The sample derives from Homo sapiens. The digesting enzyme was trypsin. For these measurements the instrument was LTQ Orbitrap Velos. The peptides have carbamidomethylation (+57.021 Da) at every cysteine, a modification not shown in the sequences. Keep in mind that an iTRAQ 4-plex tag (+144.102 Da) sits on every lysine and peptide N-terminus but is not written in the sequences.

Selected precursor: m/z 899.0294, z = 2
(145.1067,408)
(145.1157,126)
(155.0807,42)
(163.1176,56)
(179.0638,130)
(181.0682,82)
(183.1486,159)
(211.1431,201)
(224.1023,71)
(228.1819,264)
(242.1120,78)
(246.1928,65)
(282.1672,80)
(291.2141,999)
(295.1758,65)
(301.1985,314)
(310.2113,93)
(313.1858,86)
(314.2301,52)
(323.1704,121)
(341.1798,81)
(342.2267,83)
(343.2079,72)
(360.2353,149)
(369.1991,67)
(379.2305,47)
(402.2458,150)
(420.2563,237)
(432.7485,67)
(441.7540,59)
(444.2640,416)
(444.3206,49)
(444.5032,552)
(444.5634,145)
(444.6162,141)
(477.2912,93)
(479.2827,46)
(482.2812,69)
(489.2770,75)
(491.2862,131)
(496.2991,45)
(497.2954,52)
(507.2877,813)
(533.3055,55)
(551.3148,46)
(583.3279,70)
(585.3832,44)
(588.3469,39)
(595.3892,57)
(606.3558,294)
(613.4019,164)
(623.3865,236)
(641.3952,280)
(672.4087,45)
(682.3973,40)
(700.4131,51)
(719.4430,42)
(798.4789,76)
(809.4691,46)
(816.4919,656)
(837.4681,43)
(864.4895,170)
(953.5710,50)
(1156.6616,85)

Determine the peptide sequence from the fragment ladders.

The 2+ precursor ion, m/z 899.0294, has neutral mass 1796.044 Da.

y-ion series, C-terminus onward, starting at 19.018 (water plus a proton):
y1 291.2141: +272.1963 = K(+144.10)
y2 420.2563: +129.0422 = E
y3 507.2877: +87.0314 = S
y4 606.3558: +99.0681 = V
y5 719.4430: +113.0872 = L/I
y6 816.4919: +97.0489 = P
y 1156.6616: +340.1697 = an unread stretch
Remaining mass between the last y ion and MH+: 640.39 = an unread stretch

Take a proton (1.007) as the start and read the b series from the N-terminus:
b1 282.1672: +281.1599 = H with the terminal +144.10
b2 369.1991: +87.0319 = S
b3 641.3952: +272.1961 = K(+144.10)

So far the sequence reads HSK{340.1697}PLVSEK, with masses in place of the unread parts. L is written for L/I.

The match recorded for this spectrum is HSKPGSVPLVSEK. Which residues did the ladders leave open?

340.1697: PGSV, 340.175 by calculation
Total: 1796.052 Da calculated, 1796.044 Da from the precursor.

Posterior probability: 0.99
Peak annotations: intact tag = 145.1067, internal-PG = 155.0807, internal-PL-CO = 183.1486, internal-PL = 211.1431, internal-PGS-H2O = 224.1023, internal-PGS = 242.1120, b1 = 282.1672, y1 = 291.2141, internal-VPL = 310.2113, internal-PGSV = 341.1798, internal-SK-H2O = 342.2267, internal-SK = 360.2353, b2 = 369.1991, y2-H2O = 402.2458, y2 = 420.2563, b6-H2O^2 = 432.7485, b6^2 = 441.7540, b7-H2O^2 = 482.2812, y3-H2O = 489.2770, b7^2 = 491.2862, y3 = 507.2877, internal-PGSVPL = 551.3148, y4-H2O = 588.3469, y4 = 606.3558, a3 = 613.4019, b3-H2O = 623.3865, b3 = 641.3952, y5 = 719.4430, y6-H2O = 798.4789, y6 = 816.4919, b6-H2O = 864.4895, y10 = 1156.6616